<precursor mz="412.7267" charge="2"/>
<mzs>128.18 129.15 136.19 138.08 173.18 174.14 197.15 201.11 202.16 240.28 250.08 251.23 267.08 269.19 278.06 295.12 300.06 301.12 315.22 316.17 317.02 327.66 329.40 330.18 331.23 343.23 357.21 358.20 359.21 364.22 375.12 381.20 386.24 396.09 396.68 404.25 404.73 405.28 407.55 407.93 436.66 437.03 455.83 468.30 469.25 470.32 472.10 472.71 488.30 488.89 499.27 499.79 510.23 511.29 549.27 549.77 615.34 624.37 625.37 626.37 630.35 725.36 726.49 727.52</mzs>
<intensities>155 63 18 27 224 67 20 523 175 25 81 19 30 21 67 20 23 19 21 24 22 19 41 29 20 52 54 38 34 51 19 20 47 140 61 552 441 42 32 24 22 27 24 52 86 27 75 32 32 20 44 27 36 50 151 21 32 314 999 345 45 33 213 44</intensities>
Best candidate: VTGVSFSK
Match confidence: 0.90
Lower-ranked matches: none found
Monoisotopic mass: 823.4440 Da
Error: -6.2 ppm
Matched intensity: 24%
Cleavages seen: 4 of 7
Protein match: Coronin (AB1Y20_001373, A0AB34KBU8)
Precursor neutral mass: 823.439 Da
Residues the ladder does not order: G3-V4, F6-K8
Peak assignments:
mz,ion
173.18,a2
201.11,b2
240.28,b3-H2O
357.21,b4
364.22,y3-NH3
381.20,y3
468.30,y4
549.27,y5-H2O
624.37,y6
725.36,y7

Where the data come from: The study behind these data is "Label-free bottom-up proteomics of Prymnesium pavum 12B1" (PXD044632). Taxonomy: Prymnesium parvum. Experimental condition: strain: 12B1; material: lyophilized cell pellet; extract: tryptic peptides (urea/SDS lysate). Protease for the digest: trypsin. Instrument: Orbitrap Fusion (fragmentation by CID). The fragment scans are low resolution (about ±0.5 m/z).